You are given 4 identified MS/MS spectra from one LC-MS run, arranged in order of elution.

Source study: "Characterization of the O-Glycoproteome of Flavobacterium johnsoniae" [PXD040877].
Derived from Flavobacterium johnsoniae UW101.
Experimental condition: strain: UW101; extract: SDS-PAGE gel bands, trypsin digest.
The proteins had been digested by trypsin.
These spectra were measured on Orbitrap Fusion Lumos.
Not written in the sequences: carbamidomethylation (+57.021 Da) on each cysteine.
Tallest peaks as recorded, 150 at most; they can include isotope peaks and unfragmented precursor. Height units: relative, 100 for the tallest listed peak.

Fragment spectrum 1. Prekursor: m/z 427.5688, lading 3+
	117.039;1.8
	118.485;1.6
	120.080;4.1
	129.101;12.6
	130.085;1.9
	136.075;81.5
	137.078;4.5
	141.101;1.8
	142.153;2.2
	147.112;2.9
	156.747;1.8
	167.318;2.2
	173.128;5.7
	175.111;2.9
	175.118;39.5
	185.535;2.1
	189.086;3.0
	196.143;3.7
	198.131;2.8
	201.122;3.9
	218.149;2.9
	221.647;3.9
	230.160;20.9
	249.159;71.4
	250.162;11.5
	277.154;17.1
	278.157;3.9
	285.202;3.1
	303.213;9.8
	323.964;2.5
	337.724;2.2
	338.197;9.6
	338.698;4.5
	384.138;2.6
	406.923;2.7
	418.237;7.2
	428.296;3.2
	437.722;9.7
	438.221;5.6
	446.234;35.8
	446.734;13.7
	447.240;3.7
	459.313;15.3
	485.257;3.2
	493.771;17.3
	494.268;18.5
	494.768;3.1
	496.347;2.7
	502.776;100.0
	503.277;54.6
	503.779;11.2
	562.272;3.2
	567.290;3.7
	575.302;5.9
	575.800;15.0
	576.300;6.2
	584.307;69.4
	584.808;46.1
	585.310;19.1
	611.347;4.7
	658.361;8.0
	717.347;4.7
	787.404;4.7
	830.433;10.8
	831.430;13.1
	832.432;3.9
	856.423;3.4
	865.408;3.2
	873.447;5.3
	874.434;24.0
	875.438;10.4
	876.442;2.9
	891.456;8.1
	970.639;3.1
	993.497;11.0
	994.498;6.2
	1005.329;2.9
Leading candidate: IYLSETDRKR [almost certain]
Matched peaks:
y1: 175.118
y2: 303.213
y3: 459.313
y3 2+: 230.160
y5 2+: 338.197
y7: 891.456
y7 2+: 446.234
y8 2+: 502.776
y9 2+: 584.307
b2: 277.154
y2-H2O: 285.202
y3-NH3 2+: 221.647
y5-NH3: 658.361
y6-NH3: 787.404
y7-H2O: 873.447
y7-NH3: 874.434
y7-NH3 2+: 437.722
y8-H2O 2+: 493.771
y8-NH3 2+: 494.268
y9-H2O 2+: 575.302
y9-NH3 2+: 575.800
a2: 249.159
int LS-CO: 173.128
int LS: 201.122
Y immonium: 136.075
Y immonium 13C: 137.078
a2 13C: 250.162
b2 13C: 278.157
y5 2+ 13C: 338.698
y7-NH3 2+ 13C: 438.221
y7 2+ 13C: 446.734
y7 2+ 13C2: 447.240
y8-NH3 2+ 13C: 494.768
y8 2+ 13C: 503.277
y8 2+ 13C2: 503.779
y9-NH3 2+ 13C: 576.300
y9 2+ 13C: 584.808
y9 2+ 13C2: 585.310
y7-NH3 13C: 875.438
y7-NH3 13C2: 876.442

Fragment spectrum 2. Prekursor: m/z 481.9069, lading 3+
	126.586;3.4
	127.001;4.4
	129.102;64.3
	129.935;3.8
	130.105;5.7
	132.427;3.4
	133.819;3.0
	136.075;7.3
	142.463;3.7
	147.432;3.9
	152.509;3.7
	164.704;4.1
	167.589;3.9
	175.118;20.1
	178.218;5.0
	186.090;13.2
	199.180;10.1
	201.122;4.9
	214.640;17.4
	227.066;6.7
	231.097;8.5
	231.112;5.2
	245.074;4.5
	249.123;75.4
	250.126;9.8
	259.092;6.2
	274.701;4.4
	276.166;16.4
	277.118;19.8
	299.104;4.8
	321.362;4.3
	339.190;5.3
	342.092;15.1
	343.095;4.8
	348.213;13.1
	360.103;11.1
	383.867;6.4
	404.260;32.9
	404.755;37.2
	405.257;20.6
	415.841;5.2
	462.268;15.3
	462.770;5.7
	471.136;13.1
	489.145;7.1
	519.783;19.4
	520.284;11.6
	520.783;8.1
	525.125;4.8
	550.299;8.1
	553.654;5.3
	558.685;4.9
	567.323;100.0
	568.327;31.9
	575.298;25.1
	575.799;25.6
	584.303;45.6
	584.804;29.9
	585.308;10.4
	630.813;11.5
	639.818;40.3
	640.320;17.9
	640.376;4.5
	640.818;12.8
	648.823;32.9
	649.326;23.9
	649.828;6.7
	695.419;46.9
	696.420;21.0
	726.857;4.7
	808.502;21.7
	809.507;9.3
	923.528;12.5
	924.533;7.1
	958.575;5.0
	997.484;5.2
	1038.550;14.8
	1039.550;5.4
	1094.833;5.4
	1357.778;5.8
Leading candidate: FEEDDLKYKTR [almost certain]
Matched peaks:
y1: 175.118
y2: 276.166
y3: 404.260
y4: 567.323
y5: 695.419
y5 2+: 348.213
y6: 808.502
y6 2+: 404.755
y7: 923.528
y7 2+: 462.268
y8: 1038.550
y8 2+: 519.783
y9 2+: 584.303
y10 2+: 648.823
b2: 277.118
y4-NH3: 550.299
y9-H2O 2+: 575.298
y10-H2O 2+: 639.818
a2: 249.123
int ED-H2O: 227.066
int EE-CO: 231.097
int ED: 245.074
int EE: 259.092
int EDD-H2O: 342.092
int EDD: 360.103
int EEDD: 489.145
Y immonium: 136.075
a2 13C: 250.126
int EDD-H2O 13C: 343.095
y6 2+ 13C: 405.257
y7 2+ 13C: 462.770
y8 2+ 13C: 520.284
y8 2+ 13C2: 520.783
y4 13C: 568.327
y9-H2O 2+ 13C: 575.799
y9 2+ 13C: 584.804
y9 2+ 13C2: 585.308
y10-H2O 2+ 13C: 640.320
y10-H2O 2+ 13C2: 640.818
y10 2+ 13C: 649.326
y10 2+ 13C2: 649.828
y5 13C: 696.420
y6 13C: 809.507
y7 13C: 924.533
y8 13C: 1039.550

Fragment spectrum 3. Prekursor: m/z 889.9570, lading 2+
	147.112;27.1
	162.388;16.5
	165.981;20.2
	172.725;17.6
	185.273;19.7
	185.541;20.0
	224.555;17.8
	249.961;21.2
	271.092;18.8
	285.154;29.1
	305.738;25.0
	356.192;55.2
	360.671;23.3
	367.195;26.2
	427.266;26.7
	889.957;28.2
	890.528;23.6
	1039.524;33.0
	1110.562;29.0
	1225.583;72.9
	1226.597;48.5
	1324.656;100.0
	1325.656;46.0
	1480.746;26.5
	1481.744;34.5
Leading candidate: VAQGVVDAYKNMGDAIK [highly likely]
Matched peaks:
y1: 147.112
y9: 1039.524
y10: 1110.562
y11: 1225.583
y12: 1324.656
y14: 1480.746
b4: 356.192
p 2+: 889.957
int QGV: 285.154
y11 13C: 1226.597
y12 13C: 1325.656
y14 13C: 1481.744

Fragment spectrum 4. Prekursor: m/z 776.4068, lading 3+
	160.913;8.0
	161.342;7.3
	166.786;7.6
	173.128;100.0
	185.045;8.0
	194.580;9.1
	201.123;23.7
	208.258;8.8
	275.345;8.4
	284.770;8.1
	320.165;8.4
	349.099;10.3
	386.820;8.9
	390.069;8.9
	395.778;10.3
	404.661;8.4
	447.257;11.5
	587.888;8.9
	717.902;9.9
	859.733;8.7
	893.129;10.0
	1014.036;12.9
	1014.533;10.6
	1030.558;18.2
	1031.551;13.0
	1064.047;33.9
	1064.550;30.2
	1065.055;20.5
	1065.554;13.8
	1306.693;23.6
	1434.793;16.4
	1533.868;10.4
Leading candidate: SITTEDFVKYINENLIKGDK [highly likely]
Matched peaks:
y4: 447.257
y9: 1030.558
y11: 1306.693
y12: 1434.793
y12 2+: 717.902
y13: 1533.868
y18 2+: 1064.047
b2: 201.123
a2: 173.128
y18 2+ 13C: 1064.550
y18 2+ 13C2: 1065.055
y18 2+ 13C3: 1065.554